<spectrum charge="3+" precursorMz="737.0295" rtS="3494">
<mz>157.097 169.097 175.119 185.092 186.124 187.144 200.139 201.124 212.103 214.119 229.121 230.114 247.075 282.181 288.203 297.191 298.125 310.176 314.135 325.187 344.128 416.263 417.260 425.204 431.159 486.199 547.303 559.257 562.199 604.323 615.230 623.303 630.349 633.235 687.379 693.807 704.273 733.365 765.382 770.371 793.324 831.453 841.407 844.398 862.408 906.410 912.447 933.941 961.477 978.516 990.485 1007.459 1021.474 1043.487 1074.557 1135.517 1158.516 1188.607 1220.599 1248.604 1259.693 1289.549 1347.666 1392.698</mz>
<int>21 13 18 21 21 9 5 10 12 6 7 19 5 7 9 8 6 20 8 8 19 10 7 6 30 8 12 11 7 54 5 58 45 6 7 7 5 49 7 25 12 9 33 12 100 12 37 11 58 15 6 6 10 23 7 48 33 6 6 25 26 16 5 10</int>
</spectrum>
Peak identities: 175.119 = y(1) +R, 288.203 = y(2) +I, 416.263 = y(3) +Q, 547.303 = y(4) +M, 604.323 = y(5) +G, 733.365 = y(6) +E, 862.408 = y(7) +E, 961.477 = y(8) +V, 1074.557 = y(9) +I, 1188.607 = y(10) +N, 1392.698 = y(12) +GF, 765.382 = y(13)++ +H, 933.941 = y(16)++ +SYS, 990.485 = y(17)++ +L, 230.114 = b(3) +GAT, 1021.474 = b(10), 1135.517 = b(11) +N, 1248.604 = b(12) +I, 1347.666 = b(13) +V, 844.398 = y(7)-H2O, 212.103 = b(3)-H2O, 325.187 = b(4)-H2O, 559.257 = b(11)-H2O++, 1220.599 = a(12), 201.124 = int(LS)
Matches:
#1 GATLSYSHGFNIVEEGMQIR (99%)
Modifications: none
Share of listed intensity explained: 46%
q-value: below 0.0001
Residues whose order the peaks leave open: G1-T3, S5-S7, G9-F10
Probably mixed in: SPMDMAAFPTDYK, 2+, precursor 737.32. Ions: 185.092 = b(2), 310.176 = y(2), 425.204 = y(3), 431.159 = b(4), 562.199 = b(5), 623.303 = y(5), 633.235 = b(6), 704.273 = b(7), 770.371 = y(6), 841.407 = y(7), 912.447 = y(8), 1043.487 = y(9), 1158.516 = y(10), 1289.549 = y(11)

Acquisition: The sample was prepared from Maribacter sp. MAR_2009_72. Sample conditions: strain: MAR_2009_72 (DSM 29384); material: cells; medium: HaHa_100V with 0.3 g/L casamino acids; treatment: galactose; dose: 2 g/L; time: harvest at OD600 0.25. enzyme=trypsin. Spectra from Q Exactive HF, fragmentation method HCD.